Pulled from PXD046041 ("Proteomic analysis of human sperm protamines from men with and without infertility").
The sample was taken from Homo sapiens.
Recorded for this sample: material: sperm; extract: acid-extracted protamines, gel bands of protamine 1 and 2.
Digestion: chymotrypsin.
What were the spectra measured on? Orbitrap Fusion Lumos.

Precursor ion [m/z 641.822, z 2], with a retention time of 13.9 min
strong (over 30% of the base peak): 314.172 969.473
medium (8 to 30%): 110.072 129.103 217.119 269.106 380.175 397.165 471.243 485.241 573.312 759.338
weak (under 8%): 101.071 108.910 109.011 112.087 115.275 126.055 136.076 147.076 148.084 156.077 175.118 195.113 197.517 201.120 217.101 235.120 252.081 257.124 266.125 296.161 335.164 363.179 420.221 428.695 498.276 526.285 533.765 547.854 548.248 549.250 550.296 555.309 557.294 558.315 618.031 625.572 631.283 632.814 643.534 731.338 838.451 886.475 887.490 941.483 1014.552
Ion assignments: 217.119 is y2 | 314.172 is y3 | 886.475 is y8 | 1014.552 is y9 | 269.106 is b2 | 397.165 is b3 | 631.283 is b5 | 759.338 is b6 | 380.175 is b6^2 | 428.695 is b7^2 | 969.473 is b8 | 485.241 is b8^2 | 533.765 is b9^2 | 296.161 is y3-18 | 731.338 is a6 | 941.483 is a8 | 632.814 is precursor-18^2 | 195.113 is int(PP) | 235.120 is int(PH) | 266.125 is int(HQ) | 363.179 is int(HQP) | 573.312 is int(PHQPL) | 101.071 is Imm-Q | 110.072 is Imm-H
Likeliest peptide: MHQPHQPLPPT
ID confidence: very strong
Lower-ranked matches: n/a
Modifications: none
Calculated monoisotopic mass: 1281.6288 Da
Matched intensity: 77%
Backbone bonds with an ion: 7 of 10
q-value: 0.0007
Protein: Beta-casein (CSN2, P02666)
Taxon: Bos taurus
Cleavage: one end was not made by the enzyme
Order taken from the database: M1-H2, P4-H5, P10-T11